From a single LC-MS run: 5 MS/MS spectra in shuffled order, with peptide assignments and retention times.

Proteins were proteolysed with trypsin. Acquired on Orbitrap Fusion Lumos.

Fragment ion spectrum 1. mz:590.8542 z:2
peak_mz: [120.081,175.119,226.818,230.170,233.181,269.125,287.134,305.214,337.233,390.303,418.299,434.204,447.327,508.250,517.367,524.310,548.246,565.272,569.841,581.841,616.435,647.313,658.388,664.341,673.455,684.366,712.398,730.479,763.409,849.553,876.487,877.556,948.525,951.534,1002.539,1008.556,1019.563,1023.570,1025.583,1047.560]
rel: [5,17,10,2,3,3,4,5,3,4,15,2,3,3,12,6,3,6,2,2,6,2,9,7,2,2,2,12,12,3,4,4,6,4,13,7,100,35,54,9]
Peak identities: 175.119 y1 +R, 508.250 y4 +GFE, 565.272 y5 +G, 664.341 y6 +V, 763.409 y7 +V, 418.299 b1 +[TMTpro]-L, 517.367 b2 +V, 616.435 b3 +V, 673.455 b4 +G, 730.479 b5 +G, 287.134 y2-NH3, 434.204 y3-NH3, 548.246 y5-NH3, 647.313 y6-NH3, 390.303 a1, 120.081 Imm-F, 305.214 cleaved tag
ID: [TMTpro]-LVVGGFER, probability 99%
Eluted at 65.3 min

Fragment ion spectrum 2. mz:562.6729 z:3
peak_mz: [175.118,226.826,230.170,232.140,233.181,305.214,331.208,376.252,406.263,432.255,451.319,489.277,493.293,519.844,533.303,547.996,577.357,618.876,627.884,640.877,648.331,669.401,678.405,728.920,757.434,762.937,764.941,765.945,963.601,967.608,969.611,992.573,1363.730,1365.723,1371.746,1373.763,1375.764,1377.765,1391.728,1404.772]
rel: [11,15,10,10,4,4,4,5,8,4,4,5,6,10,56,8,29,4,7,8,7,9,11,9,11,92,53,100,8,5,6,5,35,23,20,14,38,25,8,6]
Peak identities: 175.118 y1 +R, 232.140 y2 +G, 331.208 y3 +V, 432.255 y4 +T, 533.303 y5 +T, 648.331 y6 +D, 640.877 y9(2+) +SLK[TMTpro], 406.263 b1 +[TMTpro]-T, 493.293 b2 +S, 519.844 b4(2+) +LK[TMTpro], 577.357 b5(2+) +D, 627.884 b6(2+) +T, 678.405 b7(2+) +T, 618.876 b6-H2O(2+), 669.401 b7-H2O(2+), 305.214 cleaved tag
ID: [TMTpro]-TSLK[TMTpro]DTTVGR, probability 99%
Eluted at 44.8 min

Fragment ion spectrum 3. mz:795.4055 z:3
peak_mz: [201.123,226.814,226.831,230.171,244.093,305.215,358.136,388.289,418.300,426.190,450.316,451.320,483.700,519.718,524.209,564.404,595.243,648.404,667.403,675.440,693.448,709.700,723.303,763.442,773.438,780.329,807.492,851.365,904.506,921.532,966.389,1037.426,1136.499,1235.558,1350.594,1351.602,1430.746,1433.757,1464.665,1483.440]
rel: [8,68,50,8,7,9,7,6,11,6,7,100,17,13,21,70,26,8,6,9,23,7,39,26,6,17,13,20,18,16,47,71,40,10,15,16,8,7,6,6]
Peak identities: 451.320 y1 +K[TMTpro], 564.404 y2 +L, 693.448 y3 +E, 807.492 y4 +N, 921.532 y5 +N, 524.209 b4, 595.243 b5 +A, 723.303 b6 +Q, 780.329 b7 +G, 851.365 b8 +A, 426.190 b8(2+), 966.389 b9 +D, 483.700 b9(2+), 1037.426 b10 +A, 1136.499 b11 +V, 1235.558 b12 +V, 1350.594 b13 +D, 675.440 y3-H2O, 904.506 y5-NH3, 244.093 internal-NE, 358.136 internal-NNE, 305.215 cleaved tag, 1351.602 b13 isotope
ID: [Acetyl]-SEQHAQGADAVVDLNNELK[TMTpro], probability 99%
Eluted at 65.0 min

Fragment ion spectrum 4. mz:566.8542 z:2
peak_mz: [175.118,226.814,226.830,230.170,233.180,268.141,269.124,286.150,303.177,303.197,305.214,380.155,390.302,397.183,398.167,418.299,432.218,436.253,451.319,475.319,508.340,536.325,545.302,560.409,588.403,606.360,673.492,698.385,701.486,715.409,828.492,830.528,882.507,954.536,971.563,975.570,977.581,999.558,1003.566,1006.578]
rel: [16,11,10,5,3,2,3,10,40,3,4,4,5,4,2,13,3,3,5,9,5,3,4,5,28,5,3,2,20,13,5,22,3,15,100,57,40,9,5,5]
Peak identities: 175.118 y1 +R, 303.177 y2 +Q, 432.218 y3 +E, 545.302 y4 +L, 715.409 y6 +GL, 418.299 b1 +[TMTpro]-L, 475.319 b2 +G, 588.403 b3 +L, 701.486 b4 +L, 830.528 b5 +E, 286.150 y2-NH3, 698.385 y6-NH3, 390.302 a1, 560.409 a3, 673.492 a4, 305.214 cleaved tag
ID: [TMTpro]-LGLLEQR, probability 99%
Eluted at 66.1 min

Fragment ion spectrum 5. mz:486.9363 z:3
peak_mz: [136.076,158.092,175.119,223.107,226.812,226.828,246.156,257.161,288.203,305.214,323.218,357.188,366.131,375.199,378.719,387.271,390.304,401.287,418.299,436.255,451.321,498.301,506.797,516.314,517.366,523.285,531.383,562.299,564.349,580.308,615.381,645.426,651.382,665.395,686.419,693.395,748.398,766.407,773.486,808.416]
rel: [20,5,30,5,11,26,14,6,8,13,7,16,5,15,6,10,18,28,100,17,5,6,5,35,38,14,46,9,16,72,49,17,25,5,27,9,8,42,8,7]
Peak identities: 175.119 y1 +R, 288.203 y2 +L, 401.287 y3 +L, 564.349 y4 +Y, 651.382 y5 +S, 766.407 y6 +D, 436.255 b1 +[TMTpro]-M, 523.285 b2 +S, 580.308 b3 +G, 693.395 b4 +I, 808.416 b5 +D, 158.092 y1-NH3, 748.398 y6-H2O, 375.199 y6-NH3(2+), 562.299 b3-H2O, 665.395 a4, 366.131 internal-DSY, 136.076 Imm-Y, 305.214 cleaved tag
ID: [TMTpro]-MSGIDSYLLR, probability 99%
Probably mixed in: [TMTpro]-LINQAVEIVR (3+, m/z 486.97): 387.271 y3, 516.314 y4, 531.383 b2, 615.381 y5, 645.426 b3, 686.419 y6, 773.486 b4
Eluted at 77.0 min